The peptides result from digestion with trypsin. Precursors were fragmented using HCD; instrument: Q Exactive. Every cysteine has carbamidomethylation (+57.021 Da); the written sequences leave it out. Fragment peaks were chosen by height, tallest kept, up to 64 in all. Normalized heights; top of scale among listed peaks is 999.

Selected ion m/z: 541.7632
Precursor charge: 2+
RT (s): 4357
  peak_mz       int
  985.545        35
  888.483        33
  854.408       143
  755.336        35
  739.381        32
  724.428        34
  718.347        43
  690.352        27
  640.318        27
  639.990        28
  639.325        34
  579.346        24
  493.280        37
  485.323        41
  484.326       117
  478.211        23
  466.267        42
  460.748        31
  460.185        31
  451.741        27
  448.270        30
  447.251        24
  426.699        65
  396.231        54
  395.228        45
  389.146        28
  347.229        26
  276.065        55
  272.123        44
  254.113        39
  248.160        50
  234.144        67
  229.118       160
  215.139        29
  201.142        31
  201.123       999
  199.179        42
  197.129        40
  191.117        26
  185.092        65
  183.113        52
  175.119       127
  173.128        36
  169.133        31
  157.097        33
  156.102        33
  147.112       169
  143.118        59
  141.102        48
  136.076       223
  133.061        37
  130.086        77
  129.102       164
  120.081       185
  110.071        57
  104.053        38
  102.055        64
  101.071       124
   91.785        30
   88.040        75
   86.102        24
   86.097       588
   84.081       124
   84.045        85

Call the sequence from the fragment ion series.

Taking the precursor at m/z 541.7632 with its charge of 2+, we get a neutral mass of 1081.512 Da.

For the y series, read from the C-terminus and start from water plus a proton (19.018):
y1 147.112: +128.094 = K
y2 248.160: +101.048 = T
y3 395.228: +147.068 = F
y4 466.267: +71.039 = A
y5 579.346: +113.079 = L/I
y6 739.381: +160.035 = C(+57.02)
y7 854.408: +115.027 = D
The gap from the last y ion to the whole peptide (MH+) is 228.11, which corresponds to a gap that could be D + L/I, or E + V, or M + P

Putting the steps together: [228.11 Da]DCLAFTK. This is not a full sequence. L is written for L/I.

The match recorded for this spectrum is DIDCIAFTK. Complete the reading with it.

228.11 = DI (calculated 228.111)
The whole peptide comes to 1081.511 Da, against 1081.512 measured.

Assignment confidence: 99%
Fragment assignments: 84.081 = Imm-K-NH3, 86.097 = Imm-L/I, 88.040 = a1, 120.081 = Imm-F, 129.102 = y1-H2O, 130.086 = y1-NH3, 147.112 = y1, 201.123 = a2, 229.118 = b2, 248.160 = y2, 276.065 = int(DC), 389.146 = int(IDC), 395.228 = y3, 460.185 = int(DCIA), 466.267 = y4, 579.346 = y5, 739.381 = y6, 854.408 = y7